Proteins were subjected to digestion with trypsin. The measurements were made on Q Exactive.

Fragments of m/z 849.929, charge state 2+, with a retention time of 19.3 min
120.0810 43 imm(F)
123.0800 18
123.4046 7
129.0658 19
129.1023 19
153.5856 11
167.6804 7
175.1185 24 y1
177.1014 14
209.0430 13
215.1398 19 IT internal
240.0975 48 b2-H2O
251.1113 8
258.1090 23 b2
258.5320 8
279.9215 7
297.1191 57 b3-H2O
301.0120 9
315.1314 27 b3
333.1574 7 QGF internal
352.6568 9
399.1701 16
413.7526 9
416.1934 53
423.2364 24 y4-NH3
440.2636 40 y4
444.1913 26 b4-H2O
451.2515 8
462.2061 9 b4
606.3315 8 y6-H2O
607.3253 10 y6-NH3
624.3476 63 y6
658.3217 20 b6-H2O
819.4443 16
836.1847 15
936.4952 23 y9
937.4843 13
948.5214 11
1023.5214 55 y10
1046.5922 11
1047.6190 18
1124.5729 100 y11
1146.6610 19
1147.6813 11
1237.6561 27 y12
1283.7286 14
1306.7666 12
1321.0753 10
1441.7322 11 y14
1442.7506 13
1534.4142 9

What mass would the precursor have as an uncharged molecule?
(m/z − 1.00728) × 2 = 1697.843 Da.

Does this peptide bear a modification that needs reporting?
No, none to report.

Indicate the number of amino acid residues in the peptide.
Peptide length = 16 residues.

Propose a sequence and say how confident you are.
1. EQGFITSSPQPSPPAR	0.99

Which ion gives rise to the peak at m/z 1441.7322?
m/z 1441.7322 is identified as y14, representing the last 14 residues (GFITSSPQPSPPAR), charge 1+.

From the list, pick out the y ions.
y1, y4, y6, y9, y10, y11, y12 and y14.